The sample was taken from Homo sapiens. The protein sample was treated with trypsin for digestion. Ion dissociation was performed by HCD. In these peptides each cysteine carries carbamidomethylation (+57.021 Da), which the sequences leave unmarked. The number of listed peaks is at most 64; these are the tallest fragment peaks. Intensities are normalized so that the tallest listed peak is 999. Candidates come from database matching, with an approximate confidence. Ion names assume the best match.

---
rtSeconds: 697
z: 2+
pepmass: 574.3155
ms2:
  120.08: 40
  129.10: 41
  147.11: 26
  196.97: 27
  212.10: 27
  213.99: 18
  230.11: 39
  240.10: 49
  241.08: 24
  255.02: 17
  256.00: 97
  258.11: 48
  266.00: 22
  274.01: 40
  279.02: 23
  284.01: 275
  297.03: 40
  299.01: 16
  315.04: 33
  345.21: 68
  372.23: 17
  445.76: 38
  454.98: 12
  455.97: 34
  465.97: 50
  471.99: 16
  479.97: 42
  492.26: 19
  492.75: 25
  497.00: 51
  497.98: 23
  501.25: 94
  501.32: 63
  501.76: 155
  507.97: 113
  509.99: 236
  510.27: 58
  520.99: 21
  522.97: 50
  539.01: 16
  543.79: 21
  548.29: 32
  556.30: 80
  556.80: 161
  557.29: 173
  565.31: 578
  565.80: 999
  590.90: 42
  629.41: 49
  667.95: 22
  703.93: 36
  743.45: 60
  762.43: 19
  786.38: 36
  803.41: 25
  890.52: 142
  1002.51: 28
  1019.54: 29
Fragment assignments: y(1) at 147.11; y(3) at 345.21; y(4) at 501.32; y(5) at 629.41; y(6) at 743.45; y(6)++ at 372.23; y(7) at 890.52; y(7)++ at 445.76; b(2) at 258.11; b(6) at 803.41; y(1)-H2O at 129.10; b(2)-H2O at 240.10; b(2)-NH3 at 241.08; b(6)-NH3 at 786.38; b(8)-H2O++ at 492.26; b(8)-NH3++ at 492.75; a(2) at 230.11; precursor-H2O++ at 565.31; precursor-NH3++ at 565.80; imm(F) at 120.08
Best match: QEFNKRPTK - 0.99
PTMs: none; Molecular formula: C50H82N16O15; Calculated mass: 1146.6146 Da; Precursor error: +1.6 ppm; Explained intensity: 51%; Backbone bonds with an ion: 6 of 8